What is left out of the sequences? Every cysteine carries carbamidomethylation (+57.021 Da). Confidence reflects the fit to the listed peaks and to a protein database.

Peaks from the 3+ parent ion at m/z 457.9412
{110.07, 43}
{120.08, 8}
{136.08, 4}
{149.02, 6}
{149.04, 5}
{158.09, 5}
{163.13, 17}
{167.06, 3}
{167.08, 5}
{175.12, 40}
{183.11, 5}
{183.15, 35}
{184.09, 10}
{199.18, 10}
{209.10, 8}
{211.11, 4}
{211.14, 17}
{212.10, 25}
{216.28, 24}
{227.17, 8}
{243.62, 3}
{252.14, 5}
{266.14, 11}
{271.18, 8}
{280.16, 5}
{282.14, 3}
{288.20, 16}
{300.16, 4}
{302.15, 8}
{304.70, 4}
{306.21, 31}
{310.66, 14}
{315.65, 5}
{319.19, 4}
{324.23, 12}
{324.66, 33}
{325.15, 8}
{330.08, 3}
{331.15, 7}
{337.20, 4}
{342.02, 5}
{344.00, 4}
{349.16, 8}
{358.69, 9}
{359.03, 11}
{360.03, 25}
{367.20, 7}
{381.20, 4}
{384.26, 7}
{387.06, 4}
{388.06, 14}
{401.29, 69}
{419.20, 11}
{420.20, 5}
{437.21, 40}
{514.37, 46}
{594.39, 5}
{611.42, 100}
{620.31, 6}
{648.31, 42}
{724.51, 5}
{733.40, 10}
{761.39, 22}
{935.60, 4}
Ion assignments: 110.07 = immonium H; 158.09 = y1-NH3; 175.12 = y1; 183.15 = LP-CO internal; 199.18 = IL-CO internal; 209.10 = AH internal; 211.14 = LP internal; 212.10 = PN internal; 227.17 = IL internal; 271.18 = y2-NH3; 282.14 = b2-H2O; 288.20 = y2; 306.21 = y5++; 315.65 = b5-H2O++; 324.23 = LPI internal; 324.66 = b5++; 349.16 = HPN internal; 381.20 = b6++; 384.26 = y3-NH3; 401.29 = y3; 419.20 = b3-H2O; 420.20 = AHPN internal; 437.21 = b3; 514.37 = y4; 594.39 = y5-NH3; 611.42 = y5; 620.31 = a5; 648.31 = b5; 724.51 = y6; 733.40 = a6; 761.39 = b6; 935.60 = y8
Suggested sequence: K(+100.02)AHPNLPILIR
Match probability: 0.99
Mods: succinylation on K1
Calculated mass: 1370.8034 Da
Error: -1.2 ppm
Share of listed intensity explained: 73%
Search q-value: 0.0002
Residues whose order the peaks leave open: K1-H3, P4-N5

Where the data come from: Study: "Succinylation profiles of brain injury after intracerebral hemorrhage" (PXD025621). Sampled organism(s): Mus musculus. Experimental condition: strain: C57BL/6; material: brain tissue; treatment: sham (saline injection); time: 3 days after surgery; extract: succinyllysine-enriched peptides. Digestion enzyme: trypsin. Instrument = Q Exactive HF; fragmentation = HCD.